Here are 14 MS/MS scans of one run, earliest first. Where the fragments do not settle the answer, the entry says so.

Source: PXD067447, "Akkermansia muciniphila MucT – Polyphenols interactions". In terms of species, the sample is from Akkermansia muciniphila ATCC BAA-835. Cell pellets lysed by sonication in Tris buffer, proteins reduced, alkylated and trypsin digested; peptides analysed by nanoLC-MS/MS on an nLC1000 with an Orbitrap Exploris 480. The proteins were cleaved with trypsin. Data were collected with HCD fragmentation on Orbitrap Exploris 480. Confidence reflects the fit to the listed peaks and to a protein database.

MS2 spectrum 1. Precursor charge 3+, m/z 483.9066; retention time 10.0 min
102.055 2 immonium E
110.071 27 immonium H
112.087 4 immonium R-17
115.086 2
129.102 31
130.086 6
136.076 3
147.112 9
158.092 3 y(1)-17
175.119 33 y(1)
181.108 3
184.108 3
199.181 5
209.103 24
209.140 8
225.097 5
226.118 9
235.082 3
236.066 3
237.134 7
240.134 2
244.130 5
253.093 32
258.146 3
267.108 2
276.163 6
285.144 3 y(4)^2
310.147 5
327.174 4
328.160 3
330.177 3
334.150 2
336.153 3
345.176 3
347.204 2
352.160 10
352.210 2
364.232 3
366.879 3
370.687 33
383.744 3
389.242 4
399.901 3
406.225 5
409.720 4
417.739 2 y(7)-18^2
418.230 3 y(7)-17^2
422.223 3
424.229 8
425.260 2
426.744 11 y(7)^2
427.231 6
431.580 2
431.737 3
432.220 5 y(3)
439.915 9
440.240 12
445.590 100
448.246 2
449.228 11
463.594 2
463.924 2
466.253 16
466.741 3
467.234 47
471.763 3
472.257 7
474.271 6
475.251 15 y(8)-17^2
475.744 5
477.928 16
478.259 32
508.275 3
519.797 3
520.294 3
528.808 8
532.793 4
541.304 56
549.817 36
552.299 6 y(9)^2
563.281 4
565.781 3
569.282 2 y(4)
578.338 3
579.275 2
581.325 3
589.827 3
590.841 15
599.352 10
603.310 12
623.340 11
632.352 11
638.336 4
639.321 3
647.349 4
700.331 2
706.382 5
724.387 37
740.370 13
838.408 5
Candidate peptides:
1) QMSHNLGIHEQR (prob. 0.90)

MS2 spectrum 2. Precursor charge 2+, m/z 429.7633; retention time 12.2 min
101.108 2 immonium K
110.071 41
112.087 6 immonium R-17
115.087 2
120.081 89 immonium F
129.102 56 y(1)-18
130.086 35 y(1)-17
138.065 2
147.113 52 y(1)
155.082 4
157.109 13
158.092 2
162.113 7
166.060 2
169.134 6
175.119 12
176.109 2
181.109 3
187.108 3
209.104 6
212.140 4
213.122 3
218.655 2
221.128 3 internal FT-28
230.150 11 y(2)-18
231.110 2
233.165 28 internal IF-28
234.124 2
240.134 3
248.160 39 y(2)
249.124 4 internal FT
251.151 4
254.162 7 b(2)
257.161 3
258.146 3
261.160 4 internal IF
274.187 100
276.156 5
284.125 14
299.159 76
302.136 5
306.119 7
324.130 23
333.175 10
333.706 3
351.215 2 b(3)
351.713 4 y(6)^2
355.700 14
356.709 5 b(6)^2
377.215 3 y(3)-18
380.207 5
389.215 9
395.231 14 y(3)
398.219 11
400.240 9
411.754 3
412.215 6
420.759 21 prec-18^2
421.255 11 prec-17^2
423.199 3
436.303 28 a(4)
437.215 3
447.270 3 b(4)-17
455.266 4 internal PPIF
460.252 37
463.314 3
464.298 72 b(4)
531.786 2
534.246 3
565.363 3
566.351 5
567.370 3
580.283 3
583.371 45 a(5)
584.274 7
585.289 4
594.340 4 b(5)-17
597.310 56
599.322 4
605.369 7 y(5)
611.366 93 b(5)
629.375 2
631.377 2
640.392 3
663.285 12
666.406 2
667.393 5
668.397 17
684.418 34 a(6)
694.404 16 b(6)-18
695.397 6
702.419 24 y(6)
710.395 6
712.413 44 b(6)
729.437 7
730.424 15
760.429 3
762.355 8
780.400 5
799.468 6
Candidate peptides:
1) RPPIFTK (prob. 0.99)

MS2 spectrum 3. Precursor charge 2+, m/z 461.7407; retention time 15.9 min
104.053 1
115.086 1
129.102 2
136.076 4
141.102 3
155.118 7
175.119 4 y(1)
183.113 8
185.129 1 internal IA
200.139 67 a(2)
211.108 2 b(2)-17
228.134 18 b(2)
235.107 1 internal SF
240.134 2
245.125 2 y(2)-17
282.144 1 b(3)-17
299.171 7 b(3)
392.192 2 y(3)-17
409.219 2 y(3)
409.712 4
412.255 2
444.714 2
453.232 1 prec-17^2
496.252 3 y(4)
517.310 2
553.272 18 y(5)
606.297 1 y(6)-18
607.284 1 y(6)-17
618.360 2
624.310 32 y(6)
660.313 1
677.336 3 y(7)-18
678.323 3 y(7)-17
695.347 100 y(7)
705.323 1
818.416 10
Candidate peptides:
1) NIAAGSFSR (prob. 0.99)

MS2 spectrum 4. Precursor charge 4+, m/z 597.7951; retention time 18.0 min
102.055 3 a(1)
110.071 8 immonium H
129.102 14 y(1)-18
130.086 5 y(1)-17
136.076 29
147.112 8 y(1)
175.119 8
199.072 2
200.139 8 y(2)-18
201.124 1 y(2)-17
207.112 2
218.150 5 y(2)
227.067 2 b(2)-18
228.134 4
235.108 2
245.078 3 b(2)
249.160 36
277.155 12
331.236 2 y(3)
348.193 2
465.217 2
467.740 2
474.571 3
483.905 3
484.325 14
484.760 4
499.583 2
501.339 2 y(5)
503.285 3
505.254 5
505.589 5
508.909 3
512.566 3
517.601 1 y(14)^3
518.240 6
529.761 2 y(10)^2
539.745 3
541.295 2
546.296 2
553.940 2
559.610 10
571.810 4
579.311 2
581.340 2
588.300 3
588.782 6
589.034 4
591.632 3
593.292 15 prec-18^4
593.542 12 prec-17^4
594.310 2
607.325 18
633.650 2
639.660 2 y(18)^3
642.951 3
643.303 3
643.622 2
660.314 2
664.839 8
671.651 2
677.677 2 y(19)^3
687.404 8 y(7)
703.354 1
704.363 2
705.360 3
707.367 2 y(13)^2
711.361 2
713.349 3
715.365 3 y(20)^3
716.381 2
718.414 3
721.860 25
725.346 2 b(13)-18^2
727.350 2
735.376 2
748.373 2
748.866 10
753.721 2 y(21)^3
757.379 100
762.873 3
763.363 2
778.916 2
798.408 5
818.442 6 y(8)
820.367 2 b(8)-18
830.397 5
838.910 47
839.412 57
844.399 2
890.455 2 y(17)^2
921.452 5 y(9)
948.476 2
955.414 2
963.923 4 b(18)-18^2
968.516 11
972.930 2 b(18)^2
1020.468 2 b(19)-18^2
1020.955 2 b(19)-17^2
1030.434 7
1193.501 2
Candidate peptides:
1) EDLNHTGAHKLNHCMGEGLLAK (prob. 0.99)

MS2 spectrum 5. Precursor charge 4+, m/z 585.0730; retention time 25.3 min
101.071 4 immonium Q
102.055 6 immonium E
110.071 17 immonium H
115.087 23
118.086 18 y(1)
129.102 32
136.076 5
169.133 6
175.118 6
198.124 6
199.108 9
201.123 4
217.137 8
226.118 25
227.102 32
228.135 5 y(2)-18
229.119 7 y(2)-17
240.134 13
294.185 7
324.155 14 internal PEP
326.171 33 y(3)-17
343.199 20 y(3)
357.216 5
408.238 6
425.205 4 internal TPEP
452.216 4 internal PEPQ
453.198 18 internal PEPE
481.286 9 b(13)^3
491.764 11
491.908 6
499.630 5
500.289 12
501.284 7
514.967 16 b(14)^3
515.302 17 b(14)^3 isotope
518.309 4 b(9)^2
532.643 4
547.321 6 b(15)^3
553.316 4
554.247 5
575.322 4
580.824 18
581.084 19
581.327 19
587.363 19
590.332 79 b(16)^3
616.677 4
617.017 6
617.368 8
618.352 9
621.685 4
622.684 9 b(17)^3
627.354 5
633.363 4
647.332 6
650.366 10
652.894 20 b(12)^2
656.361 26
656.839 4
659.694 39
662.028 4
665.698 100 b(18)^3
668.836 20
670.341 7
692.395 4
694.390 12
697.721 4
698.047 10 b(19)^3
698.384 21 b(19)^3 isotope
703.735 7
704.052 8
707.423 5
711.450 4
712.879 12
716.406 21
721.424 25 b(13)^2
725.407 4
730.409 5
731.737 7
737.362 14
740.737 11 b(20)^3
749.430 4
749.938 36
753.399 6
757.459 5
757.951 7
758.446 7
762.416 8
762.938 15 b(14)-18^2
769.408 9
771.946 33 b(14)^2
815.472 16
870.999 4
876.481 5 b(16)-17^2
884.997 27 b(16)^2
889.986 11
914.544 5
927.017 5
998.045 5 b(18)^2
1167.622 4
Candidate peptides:
1) DRLLRPANVVVAHTPEPEPQV (prob. 0.99)

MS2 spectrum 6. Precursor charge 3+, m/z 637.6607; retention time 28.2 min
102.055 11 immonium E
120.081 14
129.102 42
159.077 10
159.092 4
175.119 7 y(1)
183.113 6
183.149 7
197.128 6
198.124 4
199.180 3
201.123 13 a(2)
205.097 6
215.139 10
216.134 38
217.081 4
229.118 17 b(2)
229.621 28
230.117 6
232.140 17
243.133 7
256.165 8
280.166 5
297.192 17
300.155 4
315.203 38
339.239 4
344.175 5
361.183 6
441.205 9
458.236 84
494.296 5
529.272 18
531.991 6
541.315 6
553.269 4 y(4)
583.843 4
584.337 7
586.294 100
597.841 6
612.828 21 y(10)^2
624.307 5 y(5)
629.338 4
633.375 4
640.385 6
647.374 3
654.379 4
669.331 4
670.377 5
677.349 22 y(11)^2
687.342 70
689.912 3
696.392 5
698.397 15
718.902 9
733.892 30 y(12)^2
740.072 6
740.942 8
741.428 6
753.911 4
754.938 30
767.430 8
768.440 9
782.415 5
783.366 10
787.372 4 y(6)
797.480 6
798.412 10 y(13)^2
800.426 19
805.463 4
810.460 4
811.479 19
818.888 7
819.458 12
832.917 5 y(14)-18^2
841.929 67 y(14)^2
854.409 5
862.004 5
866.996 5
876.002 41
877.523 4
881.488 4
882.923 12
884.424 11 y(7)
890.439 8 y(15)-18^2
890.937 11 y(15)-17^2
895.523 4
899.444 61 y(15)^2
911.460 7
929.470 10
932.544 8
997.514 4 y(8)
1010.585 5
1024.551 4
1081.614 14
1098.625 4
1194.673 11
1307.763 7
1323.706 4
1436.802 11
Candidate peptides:
1) IDSELEARLPYAYNTR (prob. 0.99)
Looks chimeric with: SKVPLKDELAKGEIIELTGAPEGR, 4+, precursor 638.36. Ions: b(2) 216.134, y(2) 232.140, b(3) 315.203, y(3) 361.183, y(4) 458.236, y(5) 529.272, y(6) 586.294, y(7) 687.342, y(8) 800.426, y(9) 929.470, b(9) 1010.585

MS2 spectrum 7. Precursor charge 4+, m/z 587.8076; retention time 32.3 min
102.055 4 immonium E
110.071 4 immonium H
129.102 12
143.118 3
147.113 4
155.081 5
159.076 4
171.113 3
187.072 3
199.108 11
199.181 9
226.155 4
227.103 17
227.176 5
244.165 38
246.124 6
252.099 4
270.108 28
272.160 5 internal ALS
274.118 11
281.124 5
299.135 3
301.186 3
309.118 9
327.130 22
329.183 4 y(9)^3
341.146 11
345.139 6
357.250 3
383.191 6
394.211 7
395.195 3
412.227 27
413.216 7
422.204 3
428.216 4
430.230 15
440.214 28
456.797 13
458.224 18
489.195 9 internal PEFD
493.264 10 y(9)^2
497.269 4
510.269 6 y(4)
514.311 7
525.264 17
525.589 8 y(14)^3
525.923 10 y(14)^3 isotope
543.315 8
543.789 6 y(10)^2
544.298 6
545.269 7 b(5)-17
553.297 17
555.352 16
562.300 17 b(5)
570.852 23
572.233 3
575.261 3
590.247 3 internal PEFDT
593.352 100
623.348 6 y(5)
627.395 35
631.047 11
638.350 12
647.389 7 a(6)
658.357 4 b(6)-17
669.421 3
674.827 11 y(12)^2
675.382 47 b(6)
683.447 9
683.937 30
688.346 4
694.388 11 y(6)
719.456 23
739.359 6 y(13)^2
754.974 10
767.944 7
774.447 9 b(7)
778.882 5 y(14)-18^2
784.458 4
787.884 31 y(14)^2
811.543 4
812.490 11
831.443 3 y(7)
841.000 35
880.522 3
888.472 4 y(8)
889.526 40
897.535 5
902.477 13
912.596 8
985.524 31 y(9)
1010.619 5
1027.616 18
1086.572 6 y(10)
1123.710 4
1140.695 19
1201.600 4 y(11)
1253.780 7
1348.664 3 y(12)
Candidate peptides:
1) KYGVNIVPEFDTPGHALSFTR (prob. 0.99)
Looks chimeric with: EGTGILPGDAALIIDTKKPTLPK, 4+, precursor 587.84. Ions: y(1) 147.113, b(2) 187.072, y(2) 244.165, b(4) 345.139, y(3) 357.250, b(5) 458.224, y(5) 555.352, y(6) 683.447, y(7) 811.543, y(9) 1027.616, y(10) 1140.695, y(11) 1253.780

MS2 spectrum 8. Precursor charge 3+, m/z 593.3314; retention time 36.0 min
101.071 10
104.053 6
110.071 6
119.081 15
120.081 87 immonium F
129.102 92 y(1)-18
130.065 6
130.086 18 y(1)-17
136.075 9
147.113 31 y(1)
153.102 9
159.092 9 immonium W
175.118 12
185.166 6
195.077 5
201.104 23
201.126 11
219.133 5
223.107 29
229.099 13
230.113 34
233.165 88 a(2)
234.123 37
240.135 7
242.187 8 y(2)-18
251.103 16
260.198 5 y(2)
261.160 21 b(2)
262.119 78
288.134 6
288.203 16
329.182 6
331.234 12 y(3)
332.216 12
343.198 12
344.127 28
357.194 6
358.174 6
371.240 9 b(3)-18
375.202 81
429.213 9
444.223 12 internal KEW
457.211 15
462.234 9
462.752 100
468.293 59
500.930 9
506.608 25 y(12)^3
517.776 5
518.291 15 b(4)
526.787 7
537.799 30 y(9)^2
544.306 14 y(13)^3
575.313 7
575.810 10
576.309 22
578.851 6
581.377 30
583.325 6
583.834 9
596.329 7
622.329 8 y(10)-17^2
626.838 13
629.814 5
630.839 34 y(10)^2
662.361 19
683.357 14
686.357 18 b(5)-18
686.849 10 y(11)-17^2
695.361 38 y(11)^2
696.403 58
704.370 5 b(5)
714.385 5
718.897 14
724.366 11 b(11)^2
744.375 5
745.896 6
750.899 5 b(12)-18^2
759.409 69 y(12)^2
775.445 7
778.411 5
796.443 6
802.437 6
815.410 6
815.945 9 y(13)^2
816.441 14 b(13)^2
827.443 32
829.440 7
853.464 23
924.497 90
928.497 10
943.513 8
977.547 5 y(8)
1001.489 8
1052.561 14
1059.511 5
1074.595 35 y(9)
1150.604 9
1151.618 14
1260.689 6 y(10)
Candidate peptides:
1) FLKEWPFDRLDALK (prob. 0.90)
Looks chimeric with: FLPMDLPPVR, 2+, precursor 592.83. Ions: y(1) 175.118, y(4) 468.293, y(5) 581.377, y(6) 696.403, y(7) 827.443, y(8) 924.497

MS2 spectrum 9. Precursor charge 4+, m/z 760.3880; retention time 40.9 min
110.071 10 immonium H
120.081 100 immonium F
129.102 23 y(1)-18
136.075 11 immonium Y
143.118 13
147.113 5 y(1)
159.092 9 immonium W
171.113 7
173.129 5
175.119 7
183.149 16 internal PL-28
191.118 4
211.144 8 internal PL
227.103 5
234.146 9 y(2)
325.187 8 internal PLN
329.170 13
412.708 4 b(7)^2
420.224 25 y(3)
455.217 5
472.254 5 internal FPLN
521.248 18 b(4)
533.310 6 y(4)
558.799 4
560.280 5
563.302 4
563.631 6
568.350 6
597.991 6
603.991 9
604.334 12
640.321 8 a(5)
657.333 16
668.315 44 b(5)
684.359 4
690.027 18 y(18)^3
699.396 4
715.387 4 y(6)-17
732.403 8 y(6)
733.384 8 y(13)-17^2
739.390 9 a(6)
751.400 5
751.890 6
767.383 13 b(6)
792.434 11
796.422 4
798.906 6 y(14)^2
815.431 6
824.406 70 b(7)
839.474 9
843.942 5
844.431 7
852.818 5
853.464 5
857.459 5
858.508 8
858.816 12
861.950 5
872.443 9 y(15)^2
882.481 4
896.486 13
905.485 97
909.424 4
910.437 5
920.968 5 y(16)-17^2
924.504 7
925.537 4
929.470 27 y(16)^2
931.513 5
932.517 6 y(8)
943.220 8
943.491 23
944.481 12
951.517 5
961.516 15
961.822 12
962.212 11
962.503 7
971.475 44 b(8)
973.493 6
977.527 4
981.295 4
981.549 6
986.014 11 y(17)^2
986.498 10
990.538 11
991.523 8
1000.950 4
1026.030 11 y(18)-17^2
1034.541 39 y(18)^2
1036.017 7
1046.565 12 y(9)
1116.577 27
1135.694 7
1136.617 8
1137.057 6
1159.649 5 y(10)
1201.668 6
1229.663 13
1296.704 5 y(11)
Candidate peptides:
1) RYSNFVGFPLNFNGEHINTVQAIWSK (prob. 0.50)
2) RYSNFVGFPINFNGEHINTVQAIWSK (prob. 0.50)
Leucine and isoleucine cannot be told apart here.

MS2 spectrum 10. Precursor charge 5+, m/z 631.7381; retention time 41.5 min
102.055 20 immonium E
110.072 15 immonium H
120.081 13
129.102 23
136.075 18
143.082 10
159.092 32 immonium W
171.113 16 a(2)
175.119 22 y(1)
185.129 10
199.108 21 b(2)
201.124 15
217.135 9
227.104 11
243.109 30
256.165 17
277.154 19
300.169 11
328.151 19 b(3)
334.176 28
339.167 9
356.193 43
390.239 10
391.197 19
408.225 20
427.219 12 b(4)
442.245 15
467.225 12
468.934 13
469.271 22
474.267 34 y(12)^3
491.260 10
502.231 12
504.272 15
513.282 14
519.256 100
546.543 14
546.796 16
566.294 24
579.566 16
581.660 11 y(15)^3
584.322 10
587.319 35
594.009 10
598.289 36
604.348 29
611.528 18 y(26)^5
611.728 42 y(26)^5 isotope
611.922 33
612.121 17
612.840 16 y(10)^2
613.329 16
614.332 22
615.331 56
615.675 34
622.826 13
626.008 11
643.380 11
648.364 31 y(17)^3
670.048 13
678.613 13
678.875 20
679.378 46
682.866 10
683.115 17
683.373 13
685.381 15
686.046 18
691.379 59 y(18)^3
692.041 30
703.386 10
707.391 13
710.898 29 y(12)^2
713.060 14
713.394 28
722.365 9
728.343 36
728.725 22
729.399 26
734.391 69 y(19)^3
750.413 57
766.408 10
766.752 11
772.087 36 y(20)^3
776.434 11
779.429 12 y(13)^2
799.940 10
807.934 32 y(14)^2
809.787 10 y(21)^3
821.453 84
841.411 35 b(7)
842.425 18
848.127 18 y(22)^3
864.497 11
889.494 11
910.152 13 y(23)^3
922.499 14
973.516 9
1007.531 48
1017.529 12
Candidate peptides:
1) TPEVWDILEEVTKGHPVM[Oxidation]LNRAPTLHR (prob. 0.98)

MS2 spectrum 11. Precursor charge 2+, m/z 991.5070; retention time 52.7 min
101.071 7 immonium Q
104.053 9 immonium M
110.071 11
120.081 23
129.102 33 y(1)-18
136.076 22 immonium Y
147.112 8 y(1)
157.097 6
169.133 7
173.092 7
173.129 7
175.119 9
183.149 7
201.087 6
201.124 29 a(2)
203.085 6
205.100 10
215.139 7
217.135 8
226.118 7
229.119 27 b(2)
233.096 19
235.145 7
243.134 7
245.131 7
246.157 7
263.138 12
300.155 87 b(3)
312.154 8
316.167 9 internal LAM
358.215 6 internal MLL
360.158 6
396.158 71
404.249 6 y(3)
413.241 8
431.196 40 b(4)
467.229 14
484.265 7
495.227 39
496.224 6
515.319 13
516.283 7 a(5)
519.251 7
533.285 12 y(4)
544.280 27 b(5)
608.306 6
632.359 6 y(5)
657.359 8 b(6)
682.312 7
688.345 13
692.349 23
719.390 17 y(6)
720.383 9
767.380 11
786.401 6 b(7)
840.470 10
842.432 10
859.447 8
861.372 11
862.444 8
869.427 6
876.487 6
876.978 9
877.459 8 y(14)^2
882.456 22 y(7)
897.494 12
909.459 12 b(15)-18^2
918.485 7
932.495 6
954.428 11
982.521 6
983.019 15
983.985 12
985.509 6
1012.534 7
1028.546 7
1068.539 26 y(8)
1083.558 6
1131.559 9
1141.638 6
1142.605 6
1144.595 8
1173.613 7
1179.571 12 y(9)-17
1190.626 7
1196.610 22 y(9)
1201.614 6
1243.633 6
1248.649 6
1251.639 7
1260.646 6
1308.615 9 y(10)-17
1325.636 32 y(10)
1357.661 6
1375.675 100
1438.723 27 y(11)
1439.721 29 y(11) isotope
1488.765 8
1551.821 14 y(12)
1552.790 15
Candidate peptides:
1) DLAMLLEQWYSVEEKK (prob. 0.99)
Looks chimeric with: TMYVIPFCMGPLDSPLAK, 2+, precursor 991.99. Ions: b(2) 233.096, b(3) 396.158, b(4) 495.227, y(5) 515.319, b(5) 608.306, y(10) 1028.546, y(11) 1131.559, y(13) 1375.675, y(14) 1488.765

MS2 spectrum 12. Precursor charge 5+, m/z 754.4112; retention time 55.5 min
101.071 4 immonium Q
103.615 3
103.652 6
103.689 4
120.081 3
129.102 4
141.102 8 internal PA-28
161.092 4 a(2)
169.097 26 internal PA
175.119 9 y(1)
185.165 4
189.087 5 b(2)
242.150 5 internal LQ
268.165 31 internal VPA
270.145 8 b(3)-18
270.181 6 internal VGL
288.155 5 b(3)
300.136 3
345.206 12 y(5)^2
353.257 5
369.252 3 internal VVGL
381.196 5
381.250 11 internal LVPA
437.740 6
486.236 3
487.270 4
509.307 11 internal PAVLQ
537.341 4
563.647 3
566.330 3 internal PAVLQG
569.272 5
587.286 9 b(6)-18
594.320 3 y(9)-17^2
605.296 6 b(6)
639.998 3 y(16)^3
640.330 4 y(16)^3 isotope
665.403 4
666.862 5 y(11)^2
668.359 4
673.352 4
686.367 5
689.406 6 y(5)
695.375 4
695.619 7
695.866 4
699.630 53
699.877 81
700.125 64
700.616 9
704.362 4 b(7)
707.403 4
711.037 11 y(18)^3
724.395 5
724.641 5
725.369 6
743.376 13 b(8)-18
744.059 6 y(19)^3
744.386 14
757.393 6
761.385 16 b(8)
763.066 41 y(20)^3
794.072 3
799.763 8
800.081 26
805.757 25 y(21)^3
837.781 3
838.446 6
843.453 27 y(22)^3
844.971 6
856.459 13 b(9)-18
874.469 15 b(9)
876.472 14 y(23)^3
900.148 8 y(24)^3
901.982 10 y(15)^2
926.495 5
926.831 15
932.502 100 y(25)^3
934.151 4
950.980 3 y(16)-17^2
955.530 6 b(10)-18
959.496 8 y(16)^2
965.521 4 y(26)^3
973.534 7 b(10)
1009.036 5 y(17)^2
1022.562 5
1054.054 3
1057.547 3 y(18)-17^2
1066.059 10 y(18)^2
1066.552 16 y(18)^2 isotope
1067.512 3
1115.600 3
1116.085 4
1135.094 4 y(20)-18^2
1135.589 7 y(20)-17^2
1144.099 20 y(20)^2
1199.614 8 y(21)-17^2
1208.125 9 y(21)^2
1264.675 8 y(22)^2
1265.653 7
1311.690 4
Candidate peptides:
1) TSVMSVVGLVPAVLQGVNVDDLLEGARLMDEKTRR (prob. 0.99)

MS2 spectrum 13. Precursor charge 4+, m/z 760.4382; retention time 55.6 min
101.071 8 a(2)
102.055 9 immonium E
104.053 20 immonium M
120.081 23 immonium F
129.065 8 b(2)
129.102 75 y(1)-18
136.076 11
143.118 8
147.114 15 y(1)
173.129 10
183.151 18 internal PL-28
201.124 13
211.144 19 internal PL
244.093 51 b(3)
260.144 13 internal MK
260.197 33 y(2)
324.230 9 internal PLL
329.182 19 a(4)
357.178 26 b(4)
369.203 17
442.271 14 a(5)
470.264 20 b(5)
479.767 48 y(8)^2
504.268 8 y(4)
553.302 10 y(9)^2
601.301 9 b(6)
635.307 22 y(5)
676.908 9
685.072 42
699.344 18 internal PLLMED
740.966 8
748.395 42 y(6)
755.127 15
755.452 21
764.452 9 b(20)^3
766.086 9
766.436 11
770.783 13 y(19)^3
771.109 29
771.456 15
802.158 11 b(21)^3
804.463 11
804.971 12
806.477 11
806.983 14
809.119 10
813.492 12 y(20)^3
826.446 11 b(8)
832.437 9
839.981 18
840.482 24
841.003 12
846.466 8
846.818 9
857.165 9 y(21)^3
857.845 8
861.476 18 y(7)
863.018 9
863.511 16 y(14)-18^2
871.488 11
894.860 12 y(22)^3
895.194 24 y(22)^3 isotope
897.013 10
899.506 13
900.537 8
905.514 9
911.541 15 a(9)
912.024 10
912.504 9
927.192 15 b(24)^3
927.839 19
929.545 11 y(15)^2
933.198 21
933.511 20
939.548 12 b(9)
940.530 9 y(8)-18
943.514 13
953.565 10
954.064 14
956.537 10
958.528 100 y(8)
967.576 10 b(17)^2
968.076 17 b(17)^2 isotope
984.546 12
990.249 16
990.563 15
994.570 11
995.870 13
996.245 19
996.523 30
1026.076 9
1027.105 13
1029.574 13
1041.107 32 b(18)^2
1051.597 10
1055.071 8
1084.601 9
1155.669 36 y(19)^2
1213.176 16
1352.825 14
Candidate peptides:
1) AGDLLMKPLLENLRKQLFPLLMEDLK (prob. 0.99)

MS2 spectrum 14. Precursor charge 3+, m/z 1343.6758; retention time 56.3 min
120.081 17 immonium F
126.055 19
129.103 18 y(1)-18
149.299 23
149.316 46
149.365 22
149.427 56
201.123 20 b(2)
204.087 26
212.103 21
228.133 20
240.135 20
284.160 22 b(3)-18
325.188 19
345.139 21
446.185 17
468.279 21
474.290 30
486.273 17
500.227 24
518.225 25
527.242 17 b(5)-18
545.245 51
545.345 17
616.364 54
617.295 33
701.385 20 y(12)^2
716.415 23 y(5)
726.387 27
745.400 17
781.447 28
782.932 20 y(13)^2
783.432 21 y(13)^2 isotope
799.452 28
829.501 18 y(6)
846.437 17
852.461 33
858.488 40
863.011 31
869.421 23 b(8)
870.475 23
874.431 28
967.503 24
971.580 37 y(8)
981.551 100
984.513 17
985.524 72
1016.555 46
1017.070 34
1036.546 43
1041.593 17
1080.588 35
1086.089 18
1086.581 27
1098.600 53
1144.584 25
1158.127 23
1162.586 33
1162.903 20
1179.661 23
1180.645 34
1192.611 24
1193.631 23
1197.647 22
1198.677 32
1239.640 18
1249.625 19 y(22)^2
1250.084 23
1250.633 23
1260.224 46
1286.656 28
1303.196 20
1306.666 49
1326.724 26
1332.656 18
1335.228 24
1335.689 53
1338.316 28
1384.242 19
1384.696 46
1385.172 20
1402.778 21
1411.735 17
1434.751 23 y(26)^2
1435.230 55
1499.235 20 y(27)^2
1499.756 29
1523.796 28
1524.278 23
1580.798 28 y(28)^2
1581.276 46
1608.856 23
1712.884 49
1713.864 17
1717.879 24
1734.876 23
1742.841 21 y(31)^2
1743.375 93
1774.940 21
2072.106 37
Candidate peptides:
1) VTTNEPNIYETGVLDSNAEGNFVYTTLDAAINWIRK (prob. 0.90)